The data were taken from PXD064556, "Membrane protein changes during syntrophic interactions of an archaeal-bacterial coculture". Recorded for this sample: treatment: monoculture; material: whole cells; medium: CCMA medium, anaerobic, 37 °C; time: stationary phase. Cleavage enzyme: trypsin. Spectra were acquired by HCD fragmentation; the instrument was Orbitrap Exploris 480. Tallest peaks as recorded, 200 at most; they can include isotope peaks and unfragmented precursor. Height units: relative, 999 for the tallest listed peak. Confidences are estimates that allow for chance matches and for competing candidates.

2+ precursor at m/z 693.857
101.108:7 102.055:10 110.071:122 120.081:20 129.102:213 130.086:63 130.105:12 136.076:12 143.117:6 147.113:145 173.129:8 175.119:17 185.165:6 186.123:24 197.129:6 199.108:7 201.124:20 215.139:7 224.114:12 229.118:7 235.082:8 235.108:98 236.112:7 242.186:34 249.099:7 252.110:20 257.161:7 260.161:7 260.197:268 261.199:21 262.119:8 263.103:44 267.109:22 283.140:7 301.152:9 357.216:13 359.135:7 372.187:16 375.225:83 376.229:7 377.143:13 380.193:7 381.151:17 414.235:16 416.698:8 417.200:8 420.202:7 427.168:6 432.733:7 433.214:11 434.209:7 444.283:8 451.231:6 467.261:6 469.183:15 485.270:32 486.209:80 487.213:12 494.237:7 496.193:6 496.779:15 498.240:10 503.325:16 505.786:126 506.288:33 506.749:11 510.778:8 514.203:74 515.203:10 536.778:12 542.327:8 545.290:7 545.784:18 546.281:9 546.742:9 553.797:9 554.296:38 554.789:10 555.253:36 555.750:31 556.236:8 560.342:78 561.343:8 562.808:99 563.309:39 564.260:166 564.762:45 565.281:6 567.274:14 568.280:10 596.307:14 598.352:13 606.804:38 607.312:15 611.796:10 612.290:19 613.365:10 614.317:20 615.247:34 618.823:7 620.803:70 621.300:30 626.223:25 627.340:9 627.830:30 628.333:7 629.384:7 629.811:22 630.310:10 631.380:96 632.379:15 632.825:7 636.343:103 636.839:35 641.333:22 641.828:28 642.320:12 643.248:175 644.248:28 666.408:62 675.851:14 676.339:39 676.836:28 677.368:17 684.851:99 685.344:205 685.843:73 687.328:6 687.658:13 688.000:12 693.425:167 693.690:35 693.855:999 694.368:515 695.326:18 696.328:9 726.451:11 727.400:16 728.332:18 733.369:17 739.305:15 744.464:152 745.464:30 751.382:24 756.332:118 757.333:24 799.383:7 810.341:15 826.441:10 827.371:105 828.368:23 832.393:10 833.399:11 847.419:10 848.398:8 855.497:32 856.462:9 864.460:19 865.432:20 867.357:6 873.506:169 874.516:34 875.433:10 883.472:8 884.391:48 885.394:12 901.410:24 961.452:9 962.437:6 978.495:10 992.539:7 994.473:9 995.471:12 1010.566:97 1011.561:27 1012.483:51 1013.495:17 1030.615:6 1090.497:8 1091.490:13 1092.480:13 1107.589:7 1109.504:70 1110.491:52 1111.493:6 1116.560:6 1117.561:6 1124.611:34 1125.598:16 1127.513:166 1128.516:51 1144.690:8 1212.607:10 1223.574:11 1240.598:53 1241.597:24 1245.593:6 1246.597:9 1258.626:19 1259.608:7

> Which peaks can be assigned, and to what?
  147.11 y1
  260.20 y2
  375.23 y3
  503.33 y4
  560.34 y5
  631.38 y6
  744.46 y7
  873.51 y8
  1010.57 y9
  505.79 y9++
  1124.61 y10
  562.81 y10++
  636.34 y11++
  263.10 b2
  377.14 b3
  514.20 b4
  643.25 b5
  756.33 b6
  827.37 b7
  884.39 b8
  1012.48 b9
  506.75 b9++
  1127.51 b10
  564.26 b10++
  1240.60 b11
  620.80 b11++
  129.10 y1-H2O
  130.09 y1-NH3
  242.19 y2-H2O
  357.22 y3-H2O
  542.33 y5-H2O
  613.37 y6-H2O
  726.45 y7-H2O
  855.50 y8-H2O
  496.78 y9-H2O++
  1107.59 y10-NH3
  553.80 y10-H2O++
  554.30 y10-NH3++
  627.34 y11-H2O++
  627.83 y11-NH3++
  359.14 b3-H2O
  496.19 b4-H2O
  626.22 b5-NH3
  739.31 b6-NH3
  810.34 b7-NH3
  867.36 b8-NH3
  994.47 b9-H2O
  1109.50 b10-H2O
  1110.49 b10-NH3
  555.25 b10-H2O++
  1223.57 b11-NH3
  611.80 b11-H2O++
  612.29 b11-NH3++
  235.11 a2
  486.21 a4
  728.33 a6
  1212.61 a11
  684.85 precursor-H2O++
  685.34 precursor-NH3++
  693.86 precursor++
  186.12 internal GK
  201.12 internal DL-CO
  224.11 internal NH-CO
  229.12 internal DL
  249.10 internal HE-H2O
  252.11 internal NH
  257.16 internal AGK
  262.12 internal FN
  267.11 internal HE
  301.15 internal GKD
  372.19 internal AGKD
  380.19 internal HEL
  381.15 internal NHE
  414.24 internal GKDL
  451.23 internal HELA
  494.24 internal NHEL
  101.11 immonium K
  102.06 immonium E
  110.07 immonium H
  120.08 immonium F
  130.11 y1-H2O isotope
  236.11 a2 isotope
  261.20 y2 isotope
  376.23 y3 isotope
  487.21 a4 isotope
  506.29 y9++ isotope
  515.20 b4 isotope
  555.75 b10-H2O++ isotope
  561.34 y5 isotope
  563.31 y10++ isotope
  564.76 b10++ isotope
  621.30 b11++ isotope
  628.33 y11-NH3++ isotope
  632.38 y6 isotope
  636.84 y11++ isotope
  644.25 b5 isotope
  685.84 precursor-NH3++ isotope
  745.46 y7 isotope
  757.33 b6 isotope
  828.37 b7 isotope
  874.52 y8 isotope
  885.39 b8 isotope
  1011.56 y9 isotope
  1013.50 b9 isotope
  1111.49 b10-NH3 isotope
  1128.52 b10 isotope
  1241.60 b11 isotope

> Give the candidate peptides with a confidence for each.
DFNHELAGKDLK
Probability: 0.99

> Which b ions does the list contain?
b2, b3, b4, b5, b6, b7, b8, b9, b10 and b11.

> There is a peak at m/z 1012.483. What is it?
m/z 1012.483 is labelled b9, which refers to the first 9 residues (DFNHELAGK), charge 1+.